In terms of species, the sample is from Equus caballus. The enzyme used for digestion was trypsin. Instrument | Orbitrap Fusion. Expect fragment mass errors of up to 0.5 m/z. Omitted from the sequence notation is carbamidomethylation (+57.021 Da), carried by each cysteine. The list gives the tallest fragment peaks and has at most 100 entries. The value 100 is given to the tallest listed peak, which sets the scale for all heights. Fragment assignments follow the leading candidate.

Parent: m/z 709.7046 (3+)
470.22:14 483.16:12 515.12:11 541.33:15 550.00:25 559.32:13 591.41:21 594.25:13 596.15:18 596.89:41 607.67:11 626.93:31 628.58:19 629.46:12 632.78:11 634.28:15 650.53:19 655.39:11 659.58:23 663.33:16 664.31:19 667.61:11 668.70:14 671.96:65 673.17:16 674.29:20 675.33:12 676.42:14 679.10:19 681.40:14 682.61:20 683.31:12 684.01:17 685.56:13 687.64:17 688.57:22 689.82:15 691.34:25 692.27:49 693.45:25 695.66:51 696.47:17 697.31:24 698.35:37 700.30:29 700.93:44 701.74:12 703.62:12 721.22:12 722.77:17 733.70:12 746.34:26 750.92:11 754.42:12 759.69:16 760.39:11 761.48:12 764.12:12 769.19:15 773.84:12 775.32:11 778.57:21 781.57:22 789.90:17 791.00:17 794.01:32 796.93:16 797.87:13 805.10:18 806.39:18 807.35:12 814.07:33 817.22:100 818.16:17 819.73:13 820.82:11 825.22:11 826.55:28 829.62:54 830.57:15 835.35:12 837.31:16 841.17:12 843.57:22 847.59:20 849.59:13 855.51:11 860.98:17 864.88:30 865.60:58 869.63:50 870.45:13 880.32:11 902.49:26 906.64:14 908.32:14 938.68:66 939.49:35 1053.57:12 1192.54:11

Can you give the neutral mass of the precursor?
Mass (neutral) 2126.092 Da, computed as (m/z − 1.00728) × 3.

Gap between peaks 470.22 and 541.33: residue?
The difference is 71.11, which corresponds to alanine (A), residue mass 71.04.

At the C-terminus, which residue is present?
That is lysine (K).

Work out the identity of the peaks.
470.22 -> b5, 541.33 -> b6, 591.41 -> y10++, 671.96 -> y17+++, 794.01 -> y13++, 817.22 -> b8, 818.16 -> b8 iso1, 829.62 -> y14++, 843.57 -> y7, 938.68 -> y16++

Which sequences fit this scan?
GGHFAAFEEPQLLAQDIRK (confidence 99%)